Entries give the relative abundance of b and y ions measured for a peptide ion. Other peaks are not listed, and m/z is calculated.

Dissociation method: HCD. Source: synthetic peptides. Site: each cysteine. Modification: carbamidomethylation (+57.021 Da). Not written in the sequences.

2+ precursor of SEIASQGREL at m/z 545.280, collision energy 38
132.102=4% <y1>|217.082=83% <b2>|330.166=15% <b3>|401.203=3% <b4>|
417.246=2% <y3>|474.267=24% <y4>|602.326=22% <y5>|689.358=69% <y6>|
760.395=100% <y7>|873.479=36% <y8>

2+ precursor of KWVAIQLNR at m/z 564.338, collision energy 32
175.119=11% <y1>|289.162=3% <y2>|315.182=9% <b2>|402.246=6% <y3>|
414.250=10% <b3>|485.287=5% <b4>|500.290=3% <y8++>|530.305=18% <y4>|
598.371=3% <b5>|643.389=23% <y5>|714.426=70% <y6>|726.430=1% <b6>|
813.494=100% <y7>|999.573=59% <y8>

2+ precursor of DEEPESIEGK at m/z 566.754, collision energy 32
147.113=3% <y1>|204.134=16% <y2>|245.077=83% <b2>|333.177=17% <y3>|
374.119=10% <b3>|380.198=27% <y7++>|446.261=6% <y4>|533.293=21% <y5>|
662.336=11% <y6>|759.388=100% <y7>|888.431=15% <y8>

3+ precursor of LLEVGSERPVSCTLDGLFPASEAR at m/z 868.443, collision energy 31
175.119=9% <y1>|227.175=61% <b2>|246.156=19% <y2>|315.664=18% <y6++>|
356.218=39% <b3>|375.199=1% <y3>|389.198=4% <y7++>|455.286=3% <b4>|
462.231=7% <y4>|512.308=1% <b5>|533.268=10% <y5>|584.322=1% <b11++>|
630.321=100% <y6>|664.337=1% <b12++>|714.861=2% <b13++>|771.403=1% <b14++>|
777.389=49% <y7>|828.917=1% <b15++>|857.427=3% <b16++>|860.422=1% <y16++>|
884.484=7% <b8>|890.473=9% <y8>|913.969=1% <b17++>|938.473=5% <y17++>|
947.495=50% <y9>|987.504=1% <b18++>|1002.994=4% <y18++>|1046.510=9% <y19++>|
1062.521=35% <y10>|1075.021=44% <y20++>|1080.605=6% <b10>|1124.555=31% <y21++>|
1167.637=3% <b11>|1175.605=6% <y11>|1189.076=36% <y22++>|1245.618=3% <y23++>|
1276.653=3% <y12>|1327.667=2% <b12>|1428.715=3% <b13>|1523.716=1% <y14>|
1541.799=1% <b14>|1656.826=2% <b15>|1713.848=3% <b16>|1719.837=2% <y16>|
1826.932=2% <b17>|1974.000=1% <b18>

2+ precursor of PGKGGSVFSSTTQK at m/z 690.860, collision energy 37
147.113=61% <y1>|155.081=38% <b2>|275.171=32% <y2>|283.176=74% <b3>|
340.198=26% <b4>|376.219=47% <y3>|477.267=24% <y4>|484.251=24% <b6>|
564.299=39% <y5>|583.320=43% <b7>|613.822=42% <y12++>|642.333=32% <y13++>|
651.331=58% <y6>|730.388=22% <b8>|798.399=67% <y7>|897.468=24% <y8>|
984.500=26% <y9>|1041.521=25% <y10>|1098.543=100% <y11>

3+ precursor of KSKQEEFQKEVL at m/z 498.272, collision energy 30
132.102=90% <y1>|216.134=13% <b2>|231.170=30% <y2>|236.648=1% <b4++>|
301.169=6% <b5++>|308.687=1% <y5++>|344.229=5% <b3>|360.213=2% <y3>|
365.690=11% <b6++>|382.221=7% <y6++>|439.224=22% <b7++>|472.288=5% <b4>|
488.308=20% <y4>|503.254=13% <b8++>|567.301=25% <b9++>|575.293=1% <y9++>|
601.330=8% <b5>|616.366=16% <y5>|631.822=100% <b10++>|639.340=7% <y10++>|
681.357=99% <b11++>|682.856=38% <y11++>|730.373=10% <b6>|763.435=16% <y6>|
877.441=7% <b7>|892.477=4% <y7>|1005.500=10% <b8>|1021.520=1% <y8>|
1133.595=1% <b9>|1149.579=2% <y9>

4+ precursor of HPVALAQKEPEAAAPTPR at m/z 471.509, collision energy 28
175.119=6% <y1>|235.119=12% <b2>|235.640=53% <y4++>|271.158=4% <y5++>|
272.172=15% <y2>|373.219=9% <y3>|405.224=9% <b4>|470.272=100% <y4>|
487.775=10% <b9++>|518.309=6% <b5>|536.301=5% <b10++>|541.309=20% <y5>|
589.346=6% <b6>|600.822=19% <b11++>|612.346=5% <y6>|636.341=47% <b12++>|
671.859=31% <b13++>|717.404=7% <b7>

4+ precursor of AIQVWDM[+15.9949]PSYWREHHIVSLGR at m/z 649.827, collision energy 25
175.119=1% <y1>|185.128=27% <b2>|313.187=47% <b3>|391.238=6% <y7++>|
412.255=11% <b4>|432.257=2% <y4>|459.767=4% <y8++>|463.921=1% <y11+++>|
531.325=9% <y5>|579.638=13% <y14+++>|598.335=3% <b5>|602.339=1% <y10++>|
628.649=20% <y15+++>|644.409=3% <y6>|666.992=31% <y16+++>|695.379=3% <y11++>|
729.018=100% <y17+++>|762.041=75% <y18+++>|804.727=47% <y19+++>|820.426=1% <y13++>|
868.953=17% <y14++>|942.470=4% <y15++>|999.984=7% <y16++>|1093.023=6% <y17++>

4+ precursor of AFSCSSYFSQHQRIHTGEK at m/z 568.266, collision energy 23
147.113=1% <y1>|219.113=13% <b2>|306.145=3% <b3>|484.767=1% <y8++>|
489.920=1% <y12+++>|544.274=3% <y13+++>|553.297=3% <y9++>|571.283=1% <y5>|
573.285=2% <y14+++>|602.296=10% <y15+++>|617.326=1% <y10++>|655.639=13% <y16+++>|
660.842=4% <y11++>|684.650=100% <y17+++>|733.673=6% <y18+++>|734.376=7% <y12++>|
815.908=3% <y13++>|859.424=4% <y14++>|902.940=16% <y15++>

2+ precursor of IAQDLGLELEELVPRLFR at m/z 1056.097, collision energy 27
175.119=11% <y1>|185.128=1% <b2>|313.187=2% <b3>|322.187=2% <y2>|
428.214=4% <b4>|435.271=3% <y3>|541.298=2% <b5>|579.835=1% <y9++>|
598.320=3% <b6>|636.377=7% <y10++>|688.425=10% <y5>|700.898=2% <y11++>|
711.404=3% <b7>|757.440=1% <y12++>|785.951=7% <y13++>|787.494=2% <y6>|
840.446=6% <b8>|842.493=100% <y14++>|900.007=6% <y15++>|900.578=6% <y7>|
953.530=2% <b9>|964.036=6% <y16++>|999.555=3% <y17++>|1029.620=9% <y8>|
1082.573=5% <b10>|1158.663=2% <y9>|1211.615=3% <b11>|1271.747=5% <y10>|
1324.699=2% <b12>|1400.790=2% <y11>|1423.768=2% <b13>|1570.895=2% <y13>|
1799.006=1% <y15>|1937.074=4% <b17>